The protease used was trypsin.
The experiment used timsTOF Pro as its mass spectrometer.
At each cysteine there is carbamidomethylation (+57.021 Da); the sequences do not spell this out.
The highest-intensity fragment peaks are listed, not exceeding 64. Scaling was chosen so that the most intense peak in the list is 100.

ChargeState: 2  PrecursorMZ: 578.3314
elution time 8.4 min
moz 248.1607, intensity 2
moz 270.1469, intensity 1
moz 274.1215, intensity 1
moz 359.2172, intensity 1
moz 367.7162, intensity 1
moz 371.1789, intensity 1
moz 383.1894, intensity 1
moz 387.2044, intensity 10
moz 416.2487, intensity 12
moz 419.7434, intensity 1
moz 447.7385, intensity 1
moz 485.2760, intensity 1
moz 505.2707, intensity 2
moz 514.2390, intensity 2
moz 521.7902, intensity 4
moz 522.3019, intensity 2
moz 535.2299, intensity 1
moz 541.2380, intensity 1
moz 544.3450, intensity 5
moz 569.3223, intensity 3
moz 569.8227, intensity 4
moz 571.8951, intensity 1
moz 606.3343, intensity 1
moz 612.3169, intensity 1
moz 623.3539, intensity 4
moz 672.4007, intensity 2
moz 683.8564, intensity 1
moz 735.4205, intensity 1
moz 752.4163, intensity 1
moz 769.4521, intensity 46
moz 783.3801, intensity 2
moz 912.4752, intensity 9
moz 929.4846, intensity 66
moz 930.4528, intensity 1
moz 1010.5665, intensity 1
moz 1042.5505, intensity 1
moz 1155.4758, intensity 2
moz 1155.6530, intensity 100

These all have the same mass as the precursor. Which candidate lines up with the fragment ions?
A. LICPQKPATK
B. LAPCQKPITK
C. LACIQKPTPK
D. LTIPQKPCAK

LICPQKPATK, candidate A.

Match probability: 99%
Matched peaks: 248.1607 -> y2, 416.2487 -> y4, 544.3450 -> y5, 672.4007 -> y6, 769.4521 -> y7, 929.4846 -> y8, 1042.5505 -> y9, 521.7902 -> y9^2+, 387.2044 -> b3, 612.3169 -> b5, 505.2707 -> b9^2+, 752.4163 -> y7-NH3, 912.4752 -> y8-NH3, 359.2172 -> a3, 569.3223 -> p-H2O^2+, 569.8227 -> p-NH3^2+, 1155.6530 -> p, 274.1215 -> internal IC, 514.2390 -> internal CPQK, 522.3019 -> internal PQKPA